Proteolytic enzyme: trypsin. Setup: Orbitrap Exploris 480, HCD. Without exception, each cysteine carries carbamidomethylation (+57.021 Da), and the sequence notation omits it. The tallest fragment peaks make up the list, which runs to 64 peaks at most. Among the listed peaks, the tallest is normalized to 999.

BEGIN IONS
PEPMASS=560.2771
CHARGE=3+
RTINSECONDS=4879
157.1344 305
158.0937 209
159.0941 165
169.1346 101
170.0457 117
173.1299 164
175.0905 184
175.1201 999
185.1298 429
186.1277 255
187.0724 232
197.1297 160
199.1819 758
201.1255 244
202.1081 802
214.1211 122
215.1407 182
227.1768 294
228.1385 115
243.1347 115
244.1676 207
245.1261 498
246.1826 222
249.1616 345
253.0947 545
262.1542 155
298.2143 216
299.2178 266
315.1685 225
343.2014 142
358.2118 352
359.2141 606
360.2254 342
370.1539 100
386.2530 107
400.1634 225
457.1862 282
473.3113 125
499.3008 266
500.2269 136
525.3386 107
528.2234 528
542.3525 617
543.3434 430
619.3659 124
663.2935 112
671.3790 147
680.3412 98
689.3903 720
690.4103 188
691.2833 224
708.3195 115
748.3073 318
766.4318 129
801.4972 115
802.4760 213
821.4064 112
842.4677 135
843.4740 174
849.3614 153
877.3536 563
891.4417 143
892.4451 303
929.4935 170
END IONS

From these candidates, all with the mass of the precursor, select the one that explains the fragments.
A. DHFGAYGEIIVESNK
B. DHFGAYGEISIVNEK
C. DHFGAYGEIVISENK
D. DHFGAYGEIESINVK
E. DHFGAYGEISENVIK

D, DHFGAYGEIESINVK.

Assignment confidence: 99%
Interpreted peaks: 246.1826 = y2, 253.0947 = b2, 315.1685 = internal SIN, 343.2014 = y3-NH3, 360.2254 = y3, 400.1634 = b3, 457.1862 = b4, 473.3113 = y4, 500.2269 = a5, 528.2234 = b5, 663.2935 = a6, 671.3790 = y6-H2O, 689.3903 = y6, 691.2833 = b6, 708.3195 = b13-H2O++, 748.3073 = b7, 802.4760 = y7, 849.3614 = a8, 877.3536 = b8